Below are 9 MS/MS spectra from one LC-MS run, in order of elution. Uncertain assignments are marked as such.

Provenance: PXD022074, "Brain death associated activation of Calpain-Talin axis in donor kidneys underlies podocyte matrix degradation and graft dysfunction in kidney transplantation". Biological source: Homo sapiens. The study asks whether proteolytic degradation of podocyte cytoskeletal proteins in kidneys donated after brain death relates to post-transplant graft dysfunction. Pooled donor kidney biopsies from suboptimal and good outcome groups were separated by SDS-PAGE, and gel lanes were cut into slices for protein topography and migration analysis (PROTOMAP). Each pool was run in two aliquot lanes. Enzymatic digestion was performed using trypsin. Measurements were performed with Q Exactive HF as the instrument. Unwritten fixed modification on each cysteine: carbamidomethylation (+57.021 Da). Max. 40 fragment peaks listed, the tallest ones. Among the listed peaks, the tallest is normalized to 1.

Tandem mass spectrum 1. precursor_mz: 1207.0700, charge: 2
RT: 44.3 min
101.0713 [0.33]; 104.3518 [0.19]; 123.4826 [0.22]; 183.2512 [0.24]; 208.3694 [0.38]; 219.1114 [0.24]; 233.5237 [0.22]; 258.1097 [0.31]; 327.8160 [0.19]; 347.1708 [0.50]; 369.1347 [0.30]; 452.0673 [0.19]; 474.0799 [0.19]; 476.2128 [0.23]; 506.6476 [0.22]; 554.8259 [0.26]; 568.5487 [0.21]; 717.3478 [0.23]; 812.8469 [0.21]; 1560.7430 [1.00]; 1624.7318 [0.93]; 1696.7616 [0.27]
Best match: FAQEQIAPLVSTM[Oxidation]DENSKMEK at M+1
Confidence: possible, 45%
Other possibilities: FAQEQIAPLVSTMDENSKM[Oxidation]EK at M+1 - possible, 40%; anything else - unlikely, 15%
Same sequence; the site is what is uncertain.
Fragment assignments, assuming the first:
101.0713 [0.33] <Imm-Q>; 104.3518 [0.19] <unassigned>; 123.4826 [0.22] <unassigned>; 183.2512 [0.24] <unassigned>; 208.3694 [0.38] <unassigned>; 219.1114 [0.24] <b2+>; 233.5237 [0.22] <unassigned>; 258.1097 [0.31] <unassigned>; 327.8160 [0.19] <unassigned>; 347.1708 [0.50] <b3+>; 369.1347 [0.30] <unassigned>; 452.0673 [0.19] <unassigned>; 474.0799 [0.19] <unassigned>; 476.2128 [0.23] <b4+>; 506.6476 [0.22] <unassigned>; 554.8259 [0.26] <unassigned>; 568.5487 [0.21] <unassigned>; 717.3478 [0.23] <b6+>; 812.8469 [0.21] <unassigned>; 1560.7430 [1.00] <y14-CH4SO+>; 1624.7318 [0.93] <y14+>; 1696.7616 [0.27] <unassigned>

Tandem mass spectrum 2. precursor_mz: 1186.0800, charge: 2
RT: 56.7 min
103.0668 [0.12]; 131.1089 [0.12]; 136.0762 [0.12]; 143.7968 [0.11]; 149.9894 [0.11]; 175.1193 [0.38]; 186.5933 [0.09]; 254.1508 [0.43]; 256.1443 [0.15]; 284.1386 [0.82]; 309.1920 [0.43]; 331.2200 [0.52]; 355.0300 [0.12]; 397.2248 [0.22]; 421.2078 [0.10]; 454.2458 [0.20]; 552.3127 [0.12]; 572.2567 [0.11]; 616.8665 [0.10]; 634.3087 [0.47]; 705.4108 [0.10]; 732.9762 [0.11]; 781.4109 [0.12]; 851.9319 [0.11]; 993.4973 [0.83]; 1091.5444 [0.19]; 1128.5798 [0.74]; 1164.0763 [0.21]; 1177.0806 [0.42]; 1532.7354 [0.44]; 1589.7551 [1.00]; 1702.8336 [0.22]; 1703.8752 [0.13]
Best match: VGPMPWLGPQTDESIKGLCER at M+1
Confidence: probable, 90%
Other possibilities: none
Modifications: only the fixed ones; Molecular formula: C103H164N28O32S2
Fragment assignments:
103.0668 [0.12] <unassigned>; 131.1089 [0.12] <unassigned>; 136.0762 [0.12] <unassigned>; 143.7968 [0.11] <unassigned>; 149.9894 [0.11] <unassigned>; 175.1193 [0.38] <y1+>; 186.5933 [0.09] <unassigned>; 254.1508 [0.43] <b3+>; 256.1443 [0.15] <int. PW-CO>; 284.1386 [0.82] <int. PW>; 309.1920 [0.43] <unassigned>; 331.2200 [0.52] <unassigned>; 355.0300 [0.12] <unassigned>; 397.2248 [0.22] <int. PWL>; 421.2078 [0.10] <unassigned>; 454.2458 [0.20] <int. PWLG>; 552.3127 [0.12] <unassigned>; 572.2567 [0.11] <unassigned>; 616.8665 [0.10] <unassigned>; 634.3087 [0.47] <y5+>; 705.4108 [0.10] <unassigned>; 732.9762 [0.11] <unassigned>; 781.4109 [0.12] <b7+>; 851.9319 [0.11] <y15++>; 993.4973 [0.83] <y17++>; 1091.5444 [0.19] <y9+>; 1128.5798 [0.74] <unassigned>; 1164.0763 [0.21] <unassigned>; 1177.0806 [0.42] <precursor-NH3++>; 1532.7354 [0.44] <y13+>; 1589.7551 [1.00] <y14+>; 1702.8336 [0.22] <y15+>; 1703.8752 [0.13] <unassigned>

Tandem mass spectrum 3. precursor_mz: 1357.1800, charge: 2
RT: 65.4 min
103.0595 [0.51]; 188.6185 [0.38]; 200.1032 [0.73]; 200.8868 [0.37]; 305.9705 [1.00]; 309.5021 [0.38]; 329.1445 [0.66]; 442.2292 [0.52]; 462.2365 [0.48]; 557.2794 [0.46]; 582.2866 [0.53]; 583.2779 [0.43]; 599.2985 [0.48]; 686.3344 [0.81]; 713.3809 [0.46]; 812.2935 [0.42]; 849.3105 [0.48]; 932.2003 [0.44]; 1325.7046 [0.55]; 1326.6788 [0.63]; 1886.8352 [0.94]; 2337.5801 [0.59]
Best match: AQELSALLGCEVDADQVILSHSPMK at M+2
Confidence: likely, 75%
Other possibilities: AQELSALLGCEVDADQ[Deamidated]VILSHSPMK at M+1 - unlikely, 15%
Deamidation and a 13C precursor both add about 1 Da.
Fragment assignments, assuming the first:
103.0595 [0.51] <unassigned>; 188.6185 [0.38] <unassigned>; 200.1032 [0.73] <b2+>; 200.8868 [0.37] <unassigned>; 305.9705 [1.00] <unassigned>; 309.5021 [0.38] <unassigned>; 329.1445 [0.66] <b3+>; 442.2292 [0.52] <b4+>; 462.2365 [0.48] <y4+>; 557.2794 [0.46] <unassigned>; 582.2866 [0.53] <b6-H2O+>; 583.2779 [0.43] <b6-NH3+>; 599.2985 [0.48] <y5+>; 686.3344 [0.81] <y6+>; 713.3809 [0.46] <b7+>; 812.2935 [0.42] <unassigned>; 849.3105 [0.48] <unassigned>; 932.2003 [0.44] <unassigned>; 1325.7046 [0.55] <y12+>; 1326.6788 [0.63] <unassigned>; 1886.8352 [0.94] <unassigned>; 2337.5801 [0.59] <unassigned>

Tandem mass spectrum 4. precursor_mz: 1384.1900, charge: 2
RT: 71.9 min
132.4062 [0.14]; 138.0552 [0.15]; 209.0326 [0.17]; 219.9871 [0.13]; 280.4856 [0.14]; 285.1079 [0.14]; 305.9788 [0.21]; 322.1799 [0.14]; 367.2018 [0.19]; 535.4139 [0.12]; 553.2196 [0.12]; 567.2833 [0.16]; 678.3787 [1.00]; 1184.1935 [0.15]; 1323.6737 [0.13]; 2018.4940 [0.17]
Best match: MWISSAEHAGLFLVM[Oxidation]ANVDPTIGYK at M+1
Confidence: possible, 40%
Other possibilities: M[Oxidation]WISSAEHAGLFLVMANVDPTIGYK at M+1 - unlikely, 20%; anything else - possible, 40%
Same sequence; the site is what is uncertain.
Fragment assignments, assuming the first:
132.4062 [0.14] <unassigned>; 138.0552 [0.15] <unassigned>; 209.0326 [0.17] <unassigned>; 219.9871 [0.13] <unassigned>; 280.4856 [0.14] <unassigned>; 285.1079 [0.14] <unassigned>; 305.9788 [0.21] <unassigned>; 322.1799 [0.14] <unassigned>; 367.2018 [0.19] <y3+>; 535.4139 [0.12] <unassigned>; 553.2196 [0.12] <unassigned>; 567.2833 [0.16] <unassigned>; 678.3787 [1.00] <y6+>; 1184.1935 [0.15] <unassigned>; 1323.6737 [0.13] <y12+>; 2018.4940 [0.17] <unassigned>

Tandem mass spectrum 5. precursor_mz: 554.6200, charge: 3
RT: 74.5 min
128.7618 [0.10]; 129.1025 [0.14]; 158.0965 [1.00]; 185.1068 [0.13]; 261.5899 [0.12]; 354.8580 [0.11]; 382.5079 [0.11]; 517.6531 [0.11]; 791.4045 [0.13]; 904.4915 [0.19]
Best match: none found

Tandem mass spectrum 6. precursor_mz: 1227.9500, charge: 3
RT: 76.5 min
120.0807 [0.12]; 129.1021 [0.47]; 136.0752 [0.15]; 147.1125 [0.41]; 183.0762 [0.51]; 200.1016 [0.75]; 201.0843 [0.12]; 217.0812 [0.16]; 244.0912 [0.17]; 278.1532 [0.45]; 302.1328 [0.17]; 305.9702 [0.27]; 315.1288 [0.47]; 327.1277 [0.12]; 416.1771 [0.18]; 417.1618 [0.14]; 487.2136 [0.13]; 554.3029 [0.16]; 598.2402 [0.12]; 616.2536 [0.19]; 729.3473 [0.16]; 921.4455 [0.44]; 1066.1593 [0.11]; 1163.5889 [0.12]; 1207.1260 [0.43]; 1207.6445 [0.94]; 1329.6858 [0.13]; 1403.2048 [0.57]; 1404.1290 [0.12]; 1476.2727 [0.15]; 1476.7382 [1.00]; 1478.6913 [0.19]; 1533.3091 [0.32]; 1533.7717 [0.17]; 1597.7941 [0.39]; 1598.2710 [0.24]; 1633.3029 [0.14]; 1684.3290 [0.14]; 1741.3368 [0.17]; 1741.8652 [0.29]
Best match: AQDTAELFFEDIRLPASALLGEEN[Deamidated]KGFYYIMK at M+1
Confidence: probable, 90%
Other possibilities: none
Modifications: deamidation on N24; Molecular formula: C169H254N38O52S
Fragment assignments:
120.0807 [0.12] <Imm-F>; 129.1021 [0.47] <y1-H2O+>; 136.0752 [0.15] <Imm-Y>; 147.1125 [0.41] <y1+>; 183.0762 [0.51] <b2-NH3+>; 200.1016 [0.75] <b2+>; 201.0843 [0.12] <int. AE>; 217.0812 [0.16] <int. DT>; 244.0912 [0.17] <int. QD>; 278.1532 [0.45] <y2+>; 302.1328 [0.17] <int. TAE>; 305.9702 [0.27] <unassigned>; 315.1288 [0.47] <b3+>; 327.1277 [0.12] <unassigned>; 416.1771 [0.18] <b4+>; 417.1618 [0.14] <int. DTAE>; 487.2136 [0.13] <b5+>; 554.3029 [0.16] <y4+>; 598.2402 [0.12] <b6-H2O+>; 616.2536 [0.19] <b6+>; 729.3473 [0.16] <b7+>; 921.4455 [0.44] <y7+>; 1066.1593 [0.11] <unassigned>; 1163.5889 [0.12] <unassigned>; 1207.1260 [0.43] <unassigned>; 1207.6445 [0.94] <y21++>; 1329.6858 [0.13] <y23++>; 1403.2048 [0.57] <y24++>; 1404.1290 [0.12] <unassigned>; 1476.2727 [0.15] <unassigned>; 1476.7382 [1.00] <y25++>; 1478.6913 [0.19] <unassigned>; 1533.3091 [0.32] <y26++>; 1533.7717 [0.17] <unassigned>; 1597.7941 [0.39] <y27++>; 1598.2710 [0.24] <unassigned>; 1633.3029 [0.14] <y28++>; 1684.3290 [0.14] <unassigned>; 1741.3368 [0.17] <y30++>; 1741.8652 [0.29] <unassigned>

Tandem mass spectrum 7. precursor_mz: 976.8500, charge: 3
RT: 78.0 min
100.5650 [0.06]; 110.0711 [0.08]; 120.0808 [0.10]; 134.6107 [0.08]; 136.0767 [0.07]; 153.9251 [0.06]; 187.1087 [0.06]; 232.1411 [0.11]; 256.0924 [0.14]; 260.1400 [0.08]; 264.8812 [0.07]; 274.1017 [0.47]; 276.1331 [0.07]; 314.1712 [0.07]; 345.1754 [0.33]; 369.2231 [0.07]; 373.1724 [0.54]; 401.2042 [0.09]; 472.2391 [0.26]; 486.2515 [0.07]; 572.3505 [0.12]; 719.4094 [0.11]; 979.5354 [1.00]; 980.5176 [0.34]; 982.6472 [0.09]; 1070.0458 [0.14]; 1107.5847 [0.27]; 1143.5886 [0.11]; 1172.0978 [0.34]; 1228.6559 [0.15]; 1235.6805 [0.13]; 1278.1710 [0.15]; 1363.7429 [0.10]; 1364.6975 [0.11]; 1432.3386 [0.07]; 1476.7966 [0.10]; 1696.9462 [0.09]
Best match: ASDVVLGFAELEGYLQKQPYFGAVIGR at M+1
Confidence: confident, 99%
Other possibilities: none
Modifications: none; Molecular formula: C136H207N33O39
Fragment assignments:
100.5650 [0.06] <unassigned>; 110.0711 [0.08] <unassigned>; 120.0808 [0.10] <Imm-F>; 134.6107 [0.08] <unassigned>; 136.0767 [0.07] <Imm-Y>; 153.9251 [0.06] <unassigned>; 187.1087 [0.06] <unassigned>; 232.1411 [0.11] <y2+>; 256.0924 [0.14] <b3-H2O+>; 260.1400 [0.08] <unassigned>; 264.8812 [0.07] <unassigned>; 274.1017 [0.47] <b3+>; 276.1331 [0.07] <int. GFA>; 314.1712 [0.07] <int. DVV>; 345.1754 [0.33] <a4+>; 369.2231 [0.07] <unassigned>; 373.1724 [0.54] <b4+>; 401.2042 [0.09] <int. SDVV>; 472.2391 [0.26] <b5+>; 486.2515 [0.07] <unassigned>; 572.3505 [0.12] <y6+>; 719.4094 [0.11] <y7+>; 979.5354 [1.00] <y9+>; 980.5176 [0.34] <unassigned>; 982.6472 [0.09] <unassigned>; 1070.0458 [0.14] <y19++>; 1107.5847 [0.27] <y10+>; 1143.5886 [0.11] <y20++>; 1172.0978 [0.34] <y21++>; 1228.6559 [0.15] <y22++>; 1235.6805 [0.13] <y11+>; 1278.1710 [0.15] <y23++>; 1363.7429 [0.10] <y12+>; 1364.6975 [0.11] <unassigned>; 1432.3386 [0.07] <unassigned>; 1476.7966 [0.10] <unassigned>; 1696.9462 [0.09] <y15+>

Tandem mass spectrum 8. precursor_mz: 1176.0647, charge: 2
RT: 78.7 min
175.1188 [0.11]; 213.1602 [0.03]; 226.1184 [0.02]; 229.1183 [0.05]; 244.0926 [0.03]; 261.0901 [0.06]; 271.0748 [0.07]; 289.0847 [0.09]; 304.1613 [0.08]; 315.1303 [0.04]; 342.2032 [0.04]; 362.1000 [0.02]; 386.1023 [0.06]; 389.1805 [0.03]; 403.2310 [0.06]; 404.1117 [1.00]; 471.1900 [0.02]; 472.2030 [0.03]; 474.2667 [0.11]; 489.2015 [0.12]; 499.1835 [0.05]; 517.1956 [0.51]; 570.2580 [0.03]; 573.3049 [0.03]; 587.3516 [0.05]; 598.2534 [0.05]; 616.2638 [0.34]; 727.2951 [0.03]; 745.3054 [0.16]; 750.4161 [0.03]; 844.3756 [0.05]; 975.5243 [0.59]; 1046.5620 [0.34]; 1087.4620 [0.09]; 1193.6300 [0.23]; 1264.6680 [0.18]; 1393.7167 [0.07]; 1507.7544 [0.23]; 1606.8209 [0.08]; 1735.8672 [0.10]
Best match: [Delta:H(2)C(2)]-DM[Oxidation]DLVEVNEAFAPQYLAVER
Confidence: probable, 85%
Other possibilities: anything else - unlikely, 15%
Modifications: an acetaldehyde adduct on the N-terminus and oxidation on M2; Error: -0.1 ppm
Fragment assignments:
175.1188 [0.11] <y1+>; 213.1602 [0.03] <int. LV>; 226.1184 [0.02] <int. PQ>; 229.1183 [0.05] <int. DL>; 244.0926 [0.03] <int. NE>; 261.0901 [0.06] <a2+>; 271.0748 [0.07] <b2-H2O+>; 289.0847 [0.09] <b2+>; 304.1613 [0.08] <y2+>; 315.1303 [0.04] <int. NEA>; 342.2032 [0.04] <int. LVE>; 362.1000 [0.02] <unassigned>; 386.1023 [0.06] <b3-H2O+>; 389.1805 [0.03] <int. PQY>; 403.2310 [0.06] <y3+>; 404.1117 [1.00] <b3+>; 471.1900 [0.02] <unassigned>; 472.2030 [0.03] <int. EVNE>; 474.2667 [0.11] <y4+>; 489.2015 [0.12] <a4+>; 499.1835 [0.05] <b4-H2O+>; 517.1956 [0.51] <b4+>; 570.2580 [0.03] <unassigned>; 573.3049 [0.03] <int. PQYLA>; 587.3516 [0.05] <y5+>; 598.2534 [0.05] <b5-H2O+>; 616.2638 [0.34] <b5+>; 727.2951 [0.03] <b6-H2O+>; 745.3054 [0.16] <b6+>; 750.4161 [0.03] <y6+>; 844.3756 [0.05] <b7+>; 975.5243 [0.59] <y8+>; 1046.5620 [0.34] <y9+>; 1087.4620 [0.09] <b9+>; 1193.6300 [0.23] <y10+>; 1264.6680 [0.18] <y11+>; 1393.7167 [0.07] <y12+>; 1507.7544 [0.23] <y13+>; 1606.8209 [0.08] <y14+>; 1735.8672 [0.10] <y15+>

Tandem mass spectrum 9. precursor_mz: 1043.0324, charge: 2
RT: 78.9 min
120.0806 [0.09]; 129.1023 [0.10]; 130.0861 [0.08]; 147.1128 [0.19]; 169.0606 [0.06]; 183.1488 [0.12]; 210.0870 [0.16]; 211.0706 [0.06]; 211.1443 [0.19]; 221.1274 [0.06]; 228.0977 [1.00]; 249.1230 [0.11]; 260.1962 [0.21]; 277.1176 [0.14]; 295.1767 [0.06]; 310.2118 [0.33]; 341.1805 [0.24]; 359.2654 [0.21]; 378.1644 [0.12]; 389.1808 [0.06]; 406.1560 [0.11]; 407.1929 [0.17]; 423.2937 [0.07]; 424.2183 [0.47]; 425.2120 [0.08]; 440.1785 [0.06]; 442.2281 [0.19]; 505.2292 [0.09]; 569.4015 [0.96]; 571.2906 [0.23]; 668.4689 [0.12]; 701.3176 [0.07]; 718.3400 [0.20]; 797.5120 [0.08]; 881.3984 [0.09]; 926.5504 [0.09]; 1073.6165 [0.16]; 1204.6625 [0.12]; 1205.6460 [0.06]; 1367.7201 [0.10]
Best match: [Acetyl]-ANITFEYMFEEVPIVIK
Confidence: probable, 85%
Other possibilities: anything else - unlikely, 15%
Modifications: acetylation on the N-terminus; Molecular formula: C99H149N19O28S; Error: -1.8 ppm
Fragment assignments:
120.0806 [0.09] <Imm-F>; 129.1023 [0.10] <y1-H2O+>; 130.0861 [0.08] <y1-NH3+>; 147.1128 [0.19] <y1+>; 169.0606 [0.06] <unassigned>; 183.1488 [0.12] <int. PI-CO>; 210.0870 [0.16] <b2-H2O+>; 211.0706 [0.06] <b2-NH3+>; 211.1443 [0.19] <int. PI>; 221.1274 [0.06] <int. TF-CO>; 228.0977 [1.00] <b2+>; 249.1230 [0.11] <int. TF>; 260.1962 [0.21] <y2+>; 277.1176 [0.14] <int. FE>; 295.1767 [0.06] <unassigned>; 310.2118 [0.33] <int. VPI>; 341.1805 [0.24] <b3+>; 359.2654 [0.21] <y3+>; 378.1644 [0.12] <int. TFE>; 389.1808 [0.06] <unassigned>; 406.1560 [0.11] <unassigned>; 407.1929 [0.17] <unassigned>; 423.2937 [0.07] <int. PIVI>; 424.2183 [0.47] <b4-H2O+>; 425.2120 [0.08] <unassigned>; 440.1785 [0.06] <int. FEY>; 442.2281 [0.19] <b4+>; 505.2292 [0.09] <int. FEEV>; 569.4015 [0.96] <y5+>; 571.2906 [0.23] <b5-H2O+>; 668.4689 [0.12] <y6+>; 701.3176 [0.07] <b6-NH3+>; 718.3400 [0.20] <b6+>; 797.5120 [0.08] <y7+>; 881.3984 [0.09] <b7+>; 926.5504 [0.09] <y8+>; 1073.6165 [0.16] <y9+>; 1204.6625 [0.12] <y10+>; 1205.6460 [0.06] <unassigned>; 1367.7201 [0.10] <y11+>